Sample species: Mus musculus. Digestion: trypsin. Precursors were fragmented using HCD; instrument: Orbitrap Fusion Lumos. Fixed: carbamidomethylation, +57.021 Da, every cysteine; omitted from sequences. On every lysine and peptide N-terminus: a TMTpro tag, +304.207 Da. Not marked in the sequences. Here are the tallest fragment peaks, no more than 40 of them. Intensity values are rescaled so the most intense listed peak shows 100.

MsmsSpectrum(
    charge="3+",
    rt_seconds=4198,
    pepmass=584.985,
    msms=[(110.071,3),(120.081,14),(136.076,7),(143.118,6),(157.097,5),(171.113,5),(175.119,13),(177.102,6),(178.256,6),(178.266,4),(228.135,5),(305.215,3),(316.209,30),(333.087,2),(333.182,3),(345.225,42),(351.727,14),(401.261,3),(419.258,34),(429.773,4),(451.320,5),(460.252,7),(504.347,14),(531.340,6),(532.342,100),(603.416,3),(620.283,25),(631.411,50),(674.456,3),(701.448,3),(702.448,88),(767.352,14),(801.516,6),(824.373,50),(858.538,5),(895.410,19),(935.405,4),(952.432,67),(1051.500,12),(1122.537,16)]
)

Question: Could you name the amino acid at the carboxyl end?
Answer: That is arginine (R).

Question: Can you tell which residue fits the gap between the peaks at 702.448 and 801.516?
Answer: The residue matching the gap of 99.068 is valine (V), residue mass 99.068.

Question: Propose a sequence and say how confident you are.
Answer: NIVAVGAGFCDGLR, 0.99

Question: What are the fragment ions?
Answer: imm F at 120.08 | int(VA-CO) at 143.12 | int(VG) at 157.10 | int(VA) at 171.11 | y1 at 175.12 | int(AVG) at 228.14 | whole tag at 305.22 | int(CDG) at 333.09 | y3 at 345.23 | b1 at 419.26 | y4 at 460.25 | a2 at 504.35 | b2 at 532.34 | a3 at 603.42 | y5 at 620.28 | b3 at 631.41 | a4 at 674.46 | b4 at 702.45 | y6 at 767.35 | b5 at 801.52 | y7 at 824.37 | b6 at 858.54 | y8 at 895.41 | y9-NH3 at 935.41 | y9 at 952.43 | y10 at 1051.50 | y11 at 1122.54